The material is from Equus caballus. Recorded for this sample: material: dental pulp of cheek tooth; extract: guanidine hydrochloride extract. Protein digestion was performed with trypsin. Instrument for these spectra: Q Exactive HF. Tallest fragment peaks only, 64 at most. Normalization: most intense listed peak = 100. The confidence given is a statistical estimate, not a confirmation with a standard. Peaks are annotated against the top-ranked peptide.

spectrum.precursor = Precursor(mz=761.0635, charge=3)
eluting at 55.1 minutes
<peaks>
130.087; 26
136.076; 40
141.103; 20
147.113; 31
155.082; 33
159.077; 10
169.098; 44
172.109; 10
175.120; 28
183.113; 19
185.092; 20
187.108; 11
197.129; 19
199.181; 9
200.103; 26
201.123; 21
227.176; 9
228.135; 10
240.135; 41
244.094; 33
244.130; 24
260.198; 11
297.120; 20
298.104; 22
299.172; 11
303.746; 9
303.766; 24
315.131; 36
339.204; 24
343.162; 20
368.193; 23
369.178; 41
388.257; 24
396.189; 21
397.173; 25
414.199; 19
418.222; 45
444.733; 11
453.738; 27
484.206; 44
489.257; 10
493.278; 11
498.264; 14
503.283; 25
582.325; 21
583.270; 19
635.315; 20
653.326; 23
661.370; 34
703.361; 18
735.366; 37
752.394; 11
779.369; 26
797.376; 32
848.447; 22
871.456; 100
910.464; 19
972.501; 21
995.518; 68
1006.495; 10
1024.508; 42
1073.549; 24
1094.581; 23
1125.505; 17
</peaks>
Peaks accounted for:
y1: 147.11
y4: 388.26
y5: 503.28
y7: 703.36
y9: 871.46
y10: 972.50
y11: 1073.55
b2: 200.10
b3: 315.13
b4: 414.20
b7: 653.33
b8: 752.39
b11: 995.52
y1-NH3: 130.09
y2-NH3: 201.12
b3-H2O: 297.12
b3-NH3: 298.10
b4-H2O: 396.19
b4-NH3: 397.17
b7-H2O: 635.32
b8-NH3: 735.37
a2: 172.11
int. PAA: 240.14
int. TAA: 244.13
int. VPAA: 339.20
int. PAAE: 369.18
int. PAAED: 484.21
int. PAAEDV: 583.27
Peptide candidates:
#1 QADVPAAVTAAAAATTPAAEDVAAK	very high
Modified residues: none | Chemical formula: C97H161N27O36 | Calculated monoisotopic mass: 2280.1598 Da | Precursor mass error: +3.9 ppm | Intensity explained: 52% | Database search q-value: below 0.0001